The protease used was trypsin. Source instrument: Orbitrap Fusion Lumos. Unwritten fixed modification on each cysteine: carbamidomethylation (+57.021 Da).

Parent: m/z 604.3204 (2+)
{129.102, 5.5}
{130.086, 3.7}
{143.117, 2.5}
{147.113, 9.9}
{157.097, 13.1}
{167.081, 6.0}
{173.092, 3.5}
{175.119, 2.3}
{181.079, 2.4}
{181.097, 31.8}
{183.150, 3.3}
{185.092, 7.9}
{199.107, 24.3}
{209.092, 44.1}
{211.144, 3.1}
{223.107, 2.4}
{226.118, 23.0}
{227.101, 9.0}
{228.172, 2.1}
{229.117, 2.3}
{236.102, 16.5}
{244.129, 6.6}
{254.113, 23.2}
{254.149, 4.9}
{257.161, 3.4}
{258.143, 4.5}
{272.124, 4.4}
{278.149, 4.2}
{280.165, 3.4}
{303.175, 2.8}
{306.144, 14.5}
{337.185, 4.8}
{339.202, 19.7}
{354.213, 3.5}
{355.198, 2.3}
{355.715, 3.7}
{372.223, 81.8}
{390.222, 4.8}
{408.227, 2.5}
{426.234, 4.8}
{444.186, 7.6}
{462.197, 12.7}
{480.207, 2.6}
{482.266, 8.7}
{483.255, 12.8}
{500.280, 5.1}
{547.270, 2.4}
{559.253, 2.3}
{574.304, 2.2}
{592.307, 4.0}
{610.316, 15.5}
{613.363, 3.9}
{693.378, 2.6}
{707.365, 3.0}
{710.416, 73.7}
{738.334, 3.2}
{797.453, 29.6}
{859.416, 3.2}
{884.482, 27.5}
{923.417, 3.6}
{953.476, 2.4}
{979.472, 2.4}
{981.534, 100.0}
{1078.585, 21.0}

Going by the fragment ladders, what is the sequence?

The precursor, m/z 604.3204 with charge state 2+, has neutral mass 1206.626 Da.

For the y series, read from the C-terminus and start from water plus a proton (19.018):
y1 147.113: +128.095 = K
y3 372.223: +225.110 = a gap, perhaps P + Q
y4 500.280: +128.057 = Q
y5 613.363: +113.083 = L/I
y6 710.416: +97.053 = P
y7 797.453: +87.037 = S
y8 884.482: +87.029 = S
y9 981.534: +97.052 = P
y10 1078.585: +97.051 = P
How far from the last y ion to MH+? 129.05 = E

So far the sequence reads EPPSSPLQ{225.110}K, with masses in place of the unread parts. Leu and Ile weigh the same, so both are written L.

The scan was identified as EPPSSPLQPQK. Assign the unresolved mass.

225.110 Da is PQ, whose residues add up to 225.111.
The peptide's calculated mass is 1206.624 Da.

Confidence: 0.99
Peak assignments: y1 = 147.113 | y3 = 372.223 | y4 = 500.280 | y5 = 613.363 | y6 = 710.416 | y6^2 = 355.715 | y7 = 797.453 | y8 = 884.482 | y9 = 981.534 | y10 = 1078.585 | b2 = 227.101 | y1-18 = 129.102 | y1-17 = 130.086 | y2-18 = 257.161 | y2-17 = 258.143 | y3-18 = 354.213 | y3-17 = 355.198 | y4-17 = 483.255 | y7-18^2 = 390.222 | y9-18^2 = 482.266 | b2-18 = 209.092 | b3-18 = 306.144 | b5-18 = 480.207 | a2 = 199.107 | int. PS-28 = 157.097 | int. PS-18 = 167.081 | int. PL-28 = 183.150 | int. PS = 185.092 | int. PL = 211.144 | int. QP = 226.118 | int. PSS-18 = 254.113 | int. PSS = 272.124 | int. PLQ = 339.202 | int. SPLQ = 426.234 | int. PSSPLQ = 610.316